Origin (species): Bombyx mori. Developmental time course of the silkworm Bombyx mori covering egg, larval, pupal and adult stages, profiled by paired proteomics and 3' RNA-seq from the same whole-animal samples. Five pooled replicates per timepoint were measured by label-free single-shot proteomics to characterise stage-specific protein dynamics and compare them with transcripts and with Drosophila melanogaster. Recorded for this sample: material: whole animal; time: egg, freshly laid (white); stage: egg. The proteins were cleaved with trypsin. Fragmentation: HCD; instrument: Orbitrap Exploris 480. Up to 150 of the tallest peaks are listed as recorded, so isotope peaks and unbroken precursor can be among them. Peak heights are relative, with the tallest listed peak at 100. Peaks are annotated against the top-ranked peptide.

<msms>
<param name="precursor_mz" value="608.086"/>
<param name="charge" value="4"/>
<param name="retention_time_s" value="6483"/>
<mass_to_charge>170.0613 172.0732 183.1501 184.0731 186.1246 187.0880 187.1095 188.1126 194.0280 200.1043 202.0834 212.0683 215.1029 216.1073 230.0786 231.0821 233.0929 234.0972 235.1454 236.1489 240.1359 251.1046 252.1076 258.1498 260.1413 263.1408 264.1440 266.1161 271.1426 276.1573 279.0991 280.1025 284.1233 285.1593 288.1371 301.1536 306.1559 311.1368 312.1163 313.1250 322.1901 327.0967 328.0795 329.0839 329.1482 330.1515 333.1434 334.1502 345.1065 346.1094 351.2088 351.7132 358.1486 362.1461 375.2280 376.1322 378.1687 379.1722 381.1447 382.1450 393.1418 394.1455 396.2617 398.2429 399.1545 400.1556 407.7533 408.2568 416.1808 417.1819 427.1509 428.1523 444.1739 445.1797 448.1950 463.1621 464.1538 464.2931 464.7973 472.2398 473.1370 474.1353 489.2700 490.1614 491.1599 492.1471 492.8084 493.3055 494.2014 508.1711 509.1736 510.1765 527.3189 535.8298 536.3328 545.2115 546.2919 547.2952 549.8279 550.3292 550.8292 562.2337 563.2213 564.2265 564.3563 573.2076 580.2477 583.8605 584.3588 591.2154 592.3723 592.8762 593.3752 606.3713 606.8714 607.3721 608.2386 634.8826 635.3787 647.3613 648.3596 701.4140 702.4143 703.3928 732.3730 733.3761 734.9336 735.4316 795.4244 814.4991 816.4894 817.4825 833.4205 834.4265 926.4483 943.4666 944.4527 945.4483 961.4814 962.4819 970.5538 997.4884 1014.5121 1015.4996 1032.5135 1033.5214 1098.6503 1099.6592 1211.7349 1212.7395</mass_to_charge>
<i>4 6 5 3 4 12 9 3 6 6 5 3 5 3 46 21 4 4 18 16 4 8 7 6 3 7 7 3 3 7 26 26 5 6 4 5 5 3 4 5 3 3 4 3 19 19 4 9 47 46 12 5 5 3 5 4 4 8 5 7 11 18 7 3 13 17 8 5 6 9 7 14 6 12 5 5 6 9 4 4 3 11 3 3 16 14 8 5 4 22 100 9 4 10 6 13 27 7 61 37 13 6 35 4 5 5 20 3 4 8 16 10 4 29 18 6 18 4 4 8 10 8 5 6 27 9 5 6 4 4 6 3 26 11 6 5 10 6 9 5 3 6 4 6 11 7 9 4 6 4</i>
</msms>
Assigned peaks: y2 (276.1573), y3 (375.2280), y4 (489.2700), y5 (546.2919), y6 (732.3730), y7 (833.4205), y8 (961.4814), y9 (1032.5135), b2 (186.1246), b4 (396.2617), b6 (564.3563), b7 (701.4140), b7²⁺ (351.2088), b8 (814.4991), b8²⁺ (407.7533), b9²⁺ (464.2931), b10²⁺ (492.8084), b11 (1098.6503), b11²⁺ (549.8279), b12 (1211.7349), b12²⁺ (606.3713), b14²⁺ (734.9336), y2-H2O (258.1498), y4-NH3 (472.2398), y8-H2O (943.4666), y8-NH3 (944.4527), y9-H2O (1014.5121), y9-NH3 (1015.4996), GNV internal (271.1426), LGN internal (285.1593), AQT internal (301.1536), PAH internal (306.1559), AHL internal (322.1901), LLGN internal (398.2429), b7²⁺ iso1 (351.7132), b8²⁺ iso1 (408.2568), b9²⁺ iso1 (464.7973), b10²⁺ iso1 (493.3055), y5 iso1 (547.2952), b11²⁺ iso1 (550.3292), b11²⁺ iso2 (550.8292), b12²⁺ iso1 (606.8714), b12²⁺ iso2 (607.3721), b7 iso1 (702.4143), y6 iso1 (733.3761), b14²⁺ iso1 (735.4316), y7 iso1 (834.4265), y8-NH3 iso1 (945.4483), y8 iso1 (962.4819), y9 iso1 (1033.5214), b11 iso1 (1099.6592), b12 iso1 (1212.7395)
Possible peptides:
* KGPIPAHLLGNIWAQTWGNVEK (almost certain)
Modifications: none | Calculated mass: 2428.3015 Da | Intensity explained: 33% | Taxon: Bombyx mori | Residues whose order the peaks leave open: K1-G2, P3-I4, P5-A6, E21-K22